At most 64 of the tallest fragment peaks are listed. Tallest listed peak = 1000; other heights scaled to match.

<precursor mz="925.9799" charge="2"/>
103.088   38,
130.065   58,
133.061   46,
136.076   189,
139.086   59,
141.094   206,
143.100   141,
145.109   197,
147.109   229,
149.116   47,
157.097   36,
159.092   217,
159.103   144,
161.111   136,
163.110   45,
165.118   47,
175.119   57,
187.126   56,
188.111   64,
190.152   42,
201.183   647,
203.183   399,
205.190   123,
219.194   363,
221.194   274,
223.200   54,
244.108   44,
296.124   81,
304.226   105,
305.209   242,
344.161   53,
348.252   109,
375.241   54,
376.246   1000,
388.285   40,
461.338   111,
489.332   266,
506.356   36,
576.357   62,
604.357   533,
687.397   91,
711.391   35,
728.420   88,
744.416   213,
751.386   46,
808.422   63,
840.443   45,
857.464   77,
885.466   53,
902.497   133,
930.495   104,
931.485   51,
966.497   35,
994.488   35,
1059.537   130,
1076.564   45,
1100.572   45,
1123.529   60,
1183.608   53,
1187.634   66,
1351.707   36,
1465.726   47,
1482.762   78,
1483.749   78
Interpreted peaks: 133.061 -> y(1) +N; 296.124 -> y(2) +Y; 728.420 -> y(3) +K(itraq8); 857.464 -> y(4) +E; 1100.572 -> y(6) +GW; 376.246 -> b(1) +(itraq8)-A; 489.332 -> b(2) +L; 604.357 -> b(3) +D; 751.386 -> b(4) +M(ox); 808.422 -> b(5) +G; 994.488 -> b(6) +W; 1123.529 -> b(7) +E; 711.391 -> y(3)-NH3; 840.443 -> y(4)-NH3; 687.397 -> b(4)-CH4SO; 744.416 -> b(5)-CH4SO; 930.495 -> b(6)-CH4SO; 1059.537 -> b(7)-CH4SO; 348.252 -> a(1); 461.338 -> a(2); 576.357 -> a(3); 966.497 -> a(6); 136.076 -> Imm-Y; 159.092 -> Imm-W; 305.209 -> whole tag
Proposed peptides:
* (itraq8)-ALDM(ox)GWEK(itraq8)YN - high
Modified residues: an iTRAQ 8-plex tag on the N-terminus, oxidation on M4 and an iTRAQ 8-plex tag on K8; Calculated mass: 1849.9494 Da; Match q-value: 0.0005; Protein: 40S ribosomal protein S29 (PTTT1_LOCUS7787, A0A8J9SFN8); Protein positions: 53-62; Species: Phaeodactylum tricornutum; Observed mass: 1849.945 Da

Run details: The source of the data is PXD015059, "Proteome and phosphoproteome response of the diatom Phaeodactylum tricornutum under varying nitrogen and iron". Biological source: Phaeodactylum tricornutum. Recorded for this sample: material: cells. Protein digestion was performed with trypsin. MS used: LTQ Orbitrap Velos.